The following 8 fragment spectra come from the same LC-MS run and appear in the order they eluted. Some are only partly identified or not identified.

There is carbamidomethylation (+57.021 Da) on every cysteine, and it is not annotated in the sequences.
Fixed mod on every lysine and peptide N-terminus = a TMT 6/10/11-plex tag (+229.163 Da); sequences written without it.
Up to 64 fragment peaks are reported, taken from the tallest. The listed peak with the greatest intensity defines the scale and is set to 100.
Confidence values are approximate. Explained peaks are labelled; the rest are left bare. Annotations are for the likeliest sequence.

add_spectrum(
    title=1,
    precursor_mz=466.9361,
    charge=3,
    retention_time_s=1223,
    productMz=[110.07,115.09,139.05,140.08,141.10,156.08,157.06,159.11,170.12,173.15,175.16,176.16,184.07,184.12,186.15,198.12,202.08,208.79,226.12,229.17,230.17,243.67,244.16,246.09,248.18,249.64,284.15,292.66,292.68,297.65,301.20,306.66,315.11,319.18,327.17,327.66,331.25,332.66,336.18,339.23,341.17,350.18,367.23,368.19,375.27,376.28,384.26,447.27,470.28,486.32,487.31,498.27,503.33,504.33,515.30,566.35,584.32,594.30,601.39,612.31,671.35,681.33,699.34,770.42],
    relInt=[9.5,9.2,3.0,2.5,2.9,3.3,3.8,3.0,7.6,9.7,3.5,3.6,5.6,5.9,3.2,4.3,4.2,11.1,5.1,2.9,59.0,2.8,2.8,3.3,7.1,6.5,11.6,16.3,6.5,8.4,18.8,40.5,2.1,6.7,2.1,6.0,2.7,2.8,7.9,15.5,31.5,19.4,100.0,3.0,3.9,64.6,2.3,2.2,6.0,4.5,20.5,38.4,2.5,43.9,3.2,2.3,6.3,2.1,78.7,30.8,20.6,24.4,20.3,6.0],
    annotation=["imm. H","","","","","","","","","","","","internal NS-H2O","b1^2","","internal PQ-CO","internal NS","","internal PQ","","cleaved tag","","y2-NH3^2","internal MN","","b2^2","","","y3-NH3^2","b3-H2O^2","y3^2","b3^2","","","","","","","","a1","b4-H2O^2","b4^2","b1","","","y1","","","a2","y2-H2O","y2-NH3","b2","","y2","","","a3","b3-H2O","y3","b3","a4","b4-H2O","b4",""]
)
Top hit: HMNSVPQK, probability 0.99
Backbone bonds with an ion: 7 of 7 | Source protein: Nuclear pore complex protein Nup107 (NUP107, P57740) | Location: 766-773 | Neutral mass: 1397.786 Da

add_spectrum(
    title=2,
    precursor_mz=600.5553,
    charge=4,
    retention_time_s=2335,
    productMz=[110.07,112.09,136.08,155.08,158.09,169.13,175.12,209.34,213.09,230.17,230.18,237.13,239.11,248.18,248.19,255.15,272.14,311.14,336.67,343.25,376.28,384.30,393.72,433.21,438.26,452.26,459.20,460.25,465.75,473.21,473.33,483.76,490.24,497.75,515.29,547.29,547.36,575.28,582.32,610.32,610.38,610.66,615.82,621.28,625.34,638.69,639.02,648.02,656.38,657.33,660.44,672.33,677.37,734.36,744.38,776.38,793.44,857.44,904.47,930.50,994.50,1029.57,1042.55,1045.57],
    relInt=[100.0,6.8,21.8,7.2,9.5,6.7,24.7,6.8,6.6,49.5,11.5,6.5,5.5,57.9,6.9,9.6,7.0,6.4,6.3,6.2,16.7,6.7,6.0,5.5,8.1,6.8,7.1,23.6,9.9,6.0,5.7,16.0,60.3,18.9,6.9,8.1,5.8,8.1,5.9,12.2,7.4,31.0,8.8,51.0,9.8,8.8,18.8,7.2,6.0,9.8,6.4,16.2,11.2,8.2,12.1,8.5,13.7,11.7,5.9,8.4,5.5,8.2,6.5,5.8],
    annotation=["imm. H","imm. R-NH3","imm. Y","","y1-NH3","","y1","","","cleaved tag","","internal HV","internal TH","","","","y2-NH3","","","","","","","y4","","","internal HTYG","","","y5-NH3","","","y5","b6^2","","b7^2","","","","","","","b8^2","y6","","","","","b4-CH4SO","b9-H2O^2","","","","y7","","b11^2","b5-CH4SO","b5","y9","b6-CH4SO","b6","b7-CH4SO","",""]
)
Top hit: ELM[Oxidation]THHVHTYGLIMGGSNR with an M+1 precursor, probability 0.99
Backbone bonds with an ion: 11 of 18 | Source protein: ATP-dependent RNA helicase DDX18 (DDX18, Q9NVP1) | Location: 273-291 | Neutral mass: 2398.192 Da (M+1 peak)

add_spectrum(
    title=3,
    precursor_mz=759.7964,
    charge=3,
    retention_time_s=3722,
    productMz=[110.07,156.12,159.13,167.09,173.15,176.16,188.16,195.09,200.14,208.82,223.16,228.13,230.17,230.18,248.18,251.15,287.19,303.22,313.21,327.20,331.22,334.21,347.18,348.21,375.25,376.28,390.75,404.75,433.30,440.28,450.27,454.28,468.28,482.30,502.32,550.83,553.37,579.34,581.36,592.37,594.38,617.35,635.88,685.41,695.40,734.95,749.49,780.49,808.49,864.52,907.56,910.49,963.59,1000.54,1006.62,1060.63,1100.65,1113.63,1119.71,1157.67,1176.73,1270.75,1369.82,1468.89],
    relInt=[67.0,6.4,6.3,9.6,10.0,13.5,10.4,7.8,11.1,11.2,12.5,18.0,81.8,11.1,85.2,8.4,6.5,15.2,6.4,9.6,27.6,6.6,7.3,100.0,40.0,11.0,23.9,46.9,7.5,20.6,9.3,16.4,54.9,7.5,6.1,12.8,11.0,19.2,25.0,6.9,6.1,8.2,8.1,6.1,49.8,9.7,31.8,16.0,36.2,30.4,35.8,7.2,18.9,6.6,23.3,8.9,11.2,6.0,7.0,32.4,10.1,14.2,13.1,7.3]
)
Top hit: no peptide assigned
Neutral mass: 2276.367 Da

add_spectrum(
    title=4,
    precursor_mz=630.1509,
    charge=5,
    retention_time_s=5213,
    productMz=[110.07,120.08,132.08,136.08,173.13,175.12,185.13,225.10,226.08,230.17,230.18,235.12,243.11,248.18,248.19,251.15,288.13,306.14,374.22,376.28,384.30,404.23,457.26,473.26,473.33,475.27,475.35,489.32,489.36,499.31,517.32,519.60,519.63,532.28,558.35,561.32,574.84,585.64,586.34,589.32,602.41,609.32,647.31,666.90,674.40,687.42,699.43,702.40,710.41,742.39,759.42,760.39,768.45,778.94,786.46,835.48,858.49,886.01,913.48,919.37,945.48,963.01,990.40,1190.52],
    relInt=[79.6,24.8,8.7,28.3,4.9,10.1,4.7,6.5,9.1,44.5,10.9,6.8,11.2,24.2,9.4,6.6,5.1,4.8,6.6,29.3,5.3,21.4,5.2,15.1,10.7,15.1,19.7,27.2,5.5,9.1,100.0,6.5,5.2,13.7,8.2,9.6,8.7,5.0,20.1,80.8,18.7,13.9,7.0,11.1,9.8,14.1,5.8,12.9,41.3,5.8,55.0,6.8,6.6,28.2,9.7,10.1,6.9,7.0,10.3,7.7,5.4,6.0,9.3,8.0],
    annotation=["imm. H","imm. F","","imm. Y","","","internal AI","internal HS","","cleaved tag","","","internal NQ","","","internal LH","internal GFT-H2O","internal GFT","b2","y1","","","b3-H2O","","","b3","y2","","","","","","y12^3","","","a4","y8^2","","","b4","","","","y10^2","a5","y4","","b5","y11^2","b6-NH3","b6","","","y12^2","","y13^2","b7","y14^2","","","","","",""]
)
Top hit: GSTNLGVNQAGFTLHSAIYAARPDVK with an M+1 precursor, probability 0.99
Backbone bonds with an ion: 15 of 25 | Source protein: Alpha-adducin (ADD1, P35611) | Location: 210-235 | Neutral mass: 3145.718 Da (M+1 peak)

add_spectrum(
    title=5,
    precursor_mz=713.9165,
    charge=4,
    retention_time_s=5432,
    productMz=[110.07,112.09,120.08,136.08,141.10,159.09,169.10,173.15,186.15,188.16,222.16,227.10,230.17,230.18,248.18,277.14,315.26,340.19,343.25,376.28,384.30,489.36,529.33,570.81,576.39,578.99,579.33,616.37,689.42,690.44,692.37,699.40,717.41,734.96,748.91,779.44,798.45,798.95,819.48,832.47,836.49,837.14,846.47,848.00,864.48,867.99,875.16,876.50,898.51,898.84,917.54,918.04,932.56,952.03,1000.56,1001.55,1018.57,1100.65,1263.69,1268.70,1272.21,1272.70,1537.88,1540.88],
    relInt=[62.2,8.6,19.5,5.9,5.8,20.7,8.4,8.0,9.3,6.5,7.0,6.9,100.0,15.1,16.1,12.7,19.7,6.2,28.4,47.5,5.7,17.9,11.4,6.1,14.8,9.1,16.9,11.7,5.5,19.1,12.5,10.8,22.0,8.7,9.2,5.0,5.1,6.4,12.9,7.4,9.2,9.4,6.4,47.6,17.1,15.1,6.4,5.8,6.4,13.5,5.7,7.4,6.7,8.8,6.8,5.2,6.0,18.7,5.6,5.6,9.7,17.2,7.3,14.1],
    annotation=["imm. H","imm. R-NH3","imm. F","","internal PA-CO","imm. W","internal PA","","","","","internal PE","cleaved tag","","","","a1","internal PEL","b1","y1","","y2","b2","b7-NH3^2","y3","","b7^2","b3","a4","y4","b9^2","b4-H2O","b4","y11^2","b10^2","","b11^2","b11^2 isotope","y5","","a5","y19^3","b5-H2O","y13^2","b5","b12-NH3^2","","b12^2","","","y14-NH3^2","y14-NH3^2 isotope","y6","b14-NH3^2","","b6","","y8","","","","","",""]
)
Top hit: LWSTFHRPELVRPALENSLK with an M+1 precursor, probability 0.99
Backbone bonds with an ion: 17 of 19 | Source protein: Aldo-keto reductase family 1 member C3 (AKR1C3, P42330) | Location: 85-104 | Neutral mass: 2851.637 Da (M+1 peak)

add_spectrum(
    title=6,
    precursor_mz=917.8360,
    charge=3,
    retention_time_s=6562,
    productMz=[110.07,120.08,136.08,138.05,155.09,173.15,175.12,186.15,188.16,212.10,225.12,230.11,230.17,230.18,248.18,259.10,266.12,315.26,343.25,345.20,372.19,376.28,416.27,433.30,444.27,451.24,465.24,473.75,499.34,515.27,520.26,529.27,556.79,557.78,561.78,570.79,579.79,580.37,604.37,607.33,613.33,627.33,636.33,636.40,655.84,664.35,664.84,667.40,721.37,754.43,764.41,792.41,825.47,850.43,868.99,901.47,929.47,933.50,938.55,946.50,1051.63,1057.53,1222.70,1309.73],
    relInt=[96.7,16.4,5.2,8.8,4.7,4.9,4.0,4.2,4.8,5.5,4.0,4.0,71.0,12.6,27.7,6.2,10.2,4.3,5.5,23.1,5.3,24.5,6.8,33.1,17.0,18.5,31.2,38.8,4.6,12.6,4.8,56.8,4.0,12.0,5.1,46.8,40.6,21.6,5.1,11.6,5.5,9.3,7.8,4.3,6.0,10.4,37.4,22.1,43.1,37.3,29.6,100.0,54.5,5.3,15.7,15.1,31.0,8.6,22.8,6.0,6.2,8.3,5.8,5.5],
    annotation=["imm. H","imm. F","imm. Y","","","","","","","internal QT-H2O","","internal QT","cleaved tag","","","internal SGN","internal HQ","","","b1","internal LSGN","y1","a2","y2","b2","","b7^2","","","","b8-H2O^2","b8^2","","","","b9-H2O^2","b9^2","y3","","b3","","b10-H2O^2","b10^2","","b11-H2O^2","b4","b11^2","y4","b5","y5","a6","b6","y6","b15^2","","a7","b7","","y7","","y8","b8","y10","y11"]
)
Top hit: DVYGGAHQTLGLSGNLIASSFGK with an M+1 precursor, probability 0.99
Backbone bonds with an ion: 21 of 22 | Source protein: 4'-phosphopantetheine phosphatase (PANK4, Q9NVE7) | Location: 256-278 | Neutral mass: 2750.486 Da (M+1 peak)

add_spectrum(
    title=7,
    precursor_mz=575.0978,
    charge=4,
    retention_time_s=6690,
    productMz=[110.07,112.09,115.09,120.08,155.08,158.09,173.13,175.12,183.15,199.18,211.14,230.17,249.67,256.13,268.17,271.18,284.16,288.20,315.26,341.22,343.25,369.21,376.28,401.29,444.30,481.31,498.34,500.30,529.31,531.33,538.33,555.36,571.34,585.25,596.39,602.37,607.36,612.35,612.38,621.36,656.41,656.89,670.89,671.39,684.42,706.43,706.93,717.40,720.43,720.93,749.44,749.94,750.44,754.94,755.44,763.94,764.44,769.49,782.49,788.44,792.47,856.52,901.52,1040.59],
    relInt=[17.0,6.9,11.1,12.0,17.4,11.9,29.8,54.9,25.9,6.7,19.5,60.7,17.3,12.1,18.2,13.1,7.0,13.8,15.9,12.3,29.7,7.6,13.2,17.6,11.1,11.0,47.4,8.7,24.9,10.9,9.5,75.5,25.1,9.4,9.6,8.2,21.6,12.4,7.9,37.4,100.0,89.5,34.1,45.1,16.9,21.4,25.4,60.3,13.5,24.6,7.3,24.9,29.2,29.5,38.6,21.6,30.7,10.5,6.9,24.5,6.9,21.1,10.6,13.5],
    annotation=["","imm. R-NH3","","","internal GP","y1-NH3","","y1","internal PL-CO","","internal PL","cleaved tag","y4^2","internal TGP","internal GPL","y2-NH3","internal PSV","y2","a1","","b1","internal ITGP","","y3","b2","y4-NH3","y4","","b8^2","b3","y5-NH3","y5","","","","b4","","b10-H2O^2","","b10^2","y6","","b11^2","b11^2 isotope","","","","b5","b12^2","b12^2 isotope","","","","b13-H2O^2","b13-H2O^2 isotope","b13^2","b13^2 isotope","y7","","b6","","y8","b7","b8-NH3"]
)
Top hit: LTSADALRPSVVSITGPLIR with an M+2 precursor, probability 0.99
Backbone bonds with an ion: 18 of 19 | Source protein: Stalled ribosome sensor GCN1 (GCN1, Q92616) | Location: 2293-2312 | Neutral mass: 2296.362 Da (M+2 peak)

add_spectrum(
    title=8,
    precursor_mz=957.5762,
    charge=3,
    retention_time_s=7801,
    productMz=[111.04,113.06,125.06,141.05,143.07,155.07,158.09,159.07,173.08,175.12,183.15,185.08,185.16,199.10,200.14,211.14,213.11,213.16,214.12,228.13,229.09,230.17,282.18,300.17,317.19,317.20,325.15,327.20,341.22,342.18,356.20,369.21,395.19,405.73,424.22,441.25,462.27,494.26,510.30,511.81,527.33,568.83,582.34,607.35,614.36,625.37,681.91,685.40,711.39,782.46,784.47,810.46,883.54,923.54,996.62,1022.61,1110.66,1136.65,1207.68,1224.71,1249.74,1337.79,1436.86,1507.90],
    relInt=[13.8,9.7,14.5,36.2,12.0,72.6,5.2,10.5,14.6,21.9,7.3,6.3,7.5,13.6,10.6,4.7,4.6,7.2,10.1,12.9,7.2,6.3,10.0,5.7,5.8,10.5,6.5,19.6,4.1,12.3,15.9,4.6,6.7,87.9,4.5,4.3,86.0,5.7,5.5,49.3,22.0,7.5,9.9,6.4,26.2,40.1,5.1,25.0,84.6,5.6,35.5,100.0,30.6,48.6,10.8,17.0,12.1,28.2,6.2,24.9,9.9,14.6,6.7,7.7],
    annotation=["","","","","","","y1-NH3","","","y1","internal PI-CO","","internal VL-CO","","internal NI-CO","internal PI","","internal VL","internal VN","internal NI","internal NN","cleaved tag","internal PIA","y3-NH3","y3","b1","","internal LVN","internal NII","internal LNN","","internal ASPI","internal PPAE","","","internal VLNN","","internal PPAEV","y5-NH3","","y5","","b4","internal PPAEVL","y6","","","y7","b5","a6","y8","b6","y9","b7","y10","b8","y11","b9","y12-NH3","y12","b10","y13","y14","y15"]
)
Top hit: SPPAEVLVNIIAVLNNLVVASPIAAR with an M+1 precursor, probability 0.99
Backbone bonds with an ion: 21 of 25 | Source protein: Plakophilin-3 (PKP3, Q9Y446) | Location: 712-737 | Neutral mass: 2869.707 Da (M+1 peak)

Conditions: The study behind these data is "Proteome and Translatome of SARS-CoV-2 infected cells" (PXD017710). Biological source: Homo sapiens. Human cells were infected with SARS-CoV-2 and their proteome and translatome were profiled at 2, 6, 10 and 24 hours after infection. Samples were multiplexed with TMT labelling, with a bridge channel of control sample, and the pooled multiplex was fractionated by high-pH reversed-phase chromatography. Experimental condition: run type: fraction series; material: cells; fraction: 8. Cleaved with trypsin. Instrument: Q Exactive HF, HCD.